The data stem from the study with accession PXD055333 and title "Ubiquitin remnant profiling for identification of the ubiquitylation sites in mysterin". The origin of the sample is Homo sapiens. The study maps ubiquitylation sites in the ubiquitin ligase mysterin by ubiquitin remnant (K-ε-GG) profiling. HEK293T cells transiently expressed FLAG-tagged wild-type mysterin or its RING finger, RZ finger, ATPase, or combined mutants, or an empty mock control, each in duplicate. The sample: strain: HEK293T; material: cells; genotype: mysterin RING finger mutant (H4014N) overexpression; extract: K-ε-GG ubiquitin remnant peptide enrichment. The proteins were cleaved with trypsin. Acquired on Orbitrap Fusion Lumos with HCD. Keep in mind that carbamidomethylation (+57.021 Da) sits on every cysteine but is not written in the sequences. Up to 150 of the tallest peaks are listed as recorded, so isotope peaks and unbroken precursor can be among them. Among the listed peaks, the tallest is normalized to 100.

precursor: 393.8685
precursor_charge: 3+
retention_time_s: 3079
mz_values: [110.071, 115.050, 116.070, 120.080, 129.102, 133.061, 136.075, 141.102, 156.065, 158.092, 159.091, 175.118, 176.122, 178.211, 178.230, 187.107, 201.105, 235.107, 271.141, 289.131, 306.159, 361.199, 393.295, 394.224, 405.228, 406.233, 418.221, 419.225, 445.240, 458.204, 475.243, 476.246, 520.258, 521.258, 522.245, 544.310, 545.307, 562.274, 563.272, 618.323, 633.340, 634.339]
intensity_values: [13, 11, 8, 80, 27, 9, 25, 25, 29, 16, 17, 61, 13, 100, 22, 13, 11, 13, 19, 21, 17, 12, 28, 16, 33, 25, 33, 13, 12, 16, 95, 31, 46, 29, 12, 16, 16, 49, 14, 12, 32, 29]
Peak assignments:
175.118,y1 +R
361.199,y2 +W
418.221,y3 +G
475.243,y4 +G
562.274,y5 +S
618.323,b4
158.092,y1-NH3
115.050,internal GG
235.107,internal FS
120.080,immonium F
159.091,immonium W
176.122,y1 13C
419.225,y3 13C
476.246,y4 13C
563.272,y5 13C
Sequence: LK(+114.04)DFSGGWR
Match confidence: confident, 99%
Modified residues: a diglycine remnant of ubiquitin on K2
Error: +0.4 ppm
Matched intensity: 42%
Bond coverage: 5 of 8
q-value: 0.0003
Source protein: ATP-binding cassette sub-family F member 2 (ABCF2, Q9UG63)
Protein positions: 226-234
Protein's organism: Homo sapiens
Order not shown by the fragments: L1-F4